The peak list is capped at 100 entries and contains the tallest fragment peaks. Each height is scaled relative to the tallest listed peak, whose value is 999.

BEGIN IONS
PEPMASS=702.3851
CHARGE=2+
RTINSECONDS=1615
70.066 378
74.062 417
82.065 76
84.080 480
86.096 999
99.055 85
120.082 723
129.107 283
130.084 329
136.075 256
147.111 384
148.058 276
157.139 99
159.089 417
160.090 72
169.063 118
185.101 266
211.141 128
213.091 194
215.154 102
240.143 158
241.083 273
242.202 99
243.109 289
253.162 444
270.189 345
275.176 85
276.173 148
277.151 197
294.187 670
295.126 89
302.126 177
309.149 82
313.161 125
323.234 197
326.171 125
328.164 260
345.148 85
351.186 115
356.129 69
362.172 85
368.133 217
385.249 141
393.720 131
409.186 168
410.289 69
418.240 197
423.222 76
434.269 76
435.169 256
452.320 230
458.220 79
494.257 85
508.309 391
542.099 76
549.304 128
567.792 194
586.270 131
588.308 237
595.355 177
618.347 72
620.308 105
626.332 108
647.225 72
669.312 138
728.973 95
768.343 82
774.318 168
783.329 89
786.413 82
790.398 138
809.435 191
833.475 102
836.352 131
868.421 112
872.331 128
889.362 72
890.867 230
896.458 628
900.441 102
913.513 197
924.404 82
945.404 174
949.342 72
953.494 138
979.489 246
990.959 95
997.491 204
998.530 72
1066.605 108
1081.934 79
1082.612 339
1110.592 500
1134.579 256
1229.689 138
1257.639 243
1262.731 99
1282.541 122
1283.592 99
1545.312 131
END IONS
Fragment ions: 147.111 [y1 +K], 294.187 [y2 +F], 508.309 [y4 +TL], 809.435 [y6 +WD], 1134.579 [y9 +PLD], 567.792 [y9 2+], 270.189 [b2 +LR], 595.355 [b5 +PLD], 896.458 [b7 +WD], 997.491 [b8 +T], 1110.592 [b9 +L], 1257.639 [b10 +F], 130.084 [y1-NH3], 276.173 [y2-H2O], 277.151 [y2-NH3], 253.162 [b2-NH3], 979.489 [b8-H2O], 620.308 [b10-H2O 2+], 242.202 [a2], 326.171 [internal PLD], 70.066 [Imm-P], 74.062 [Imm-T], 84.080 [Imm-K-NH3], 86.096 [Imm-L/I], 120.082 [Imm-F], 159.089 [Imm-W], 160.090 [Imm-W M+1]
Top candidate: LRPLDWDTLFK [99%]
Mods: none; Molecular formula: C67H102N16O17; Precursor mass error: -3.7 ppm; Bonds covered: 6 of 10; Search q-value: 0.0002; Source protein: Pyruvate dehydrogenase E1 component subunit beta (LOC412522, A0A7M7RBA3); Location: 268-278; Species: Apis mellifera; Precursor neutral mass: 1402.756 Da; Specificity: one end was not made by the enzyme; Residues whose order the peaks leave open: L1-R2, P3-D5, W6-D7

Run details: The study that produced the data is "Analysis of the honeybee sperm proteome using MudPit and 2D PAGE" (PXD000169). The origin of the sample is Apis mellifera. Proteins were proteolysed with trypsin.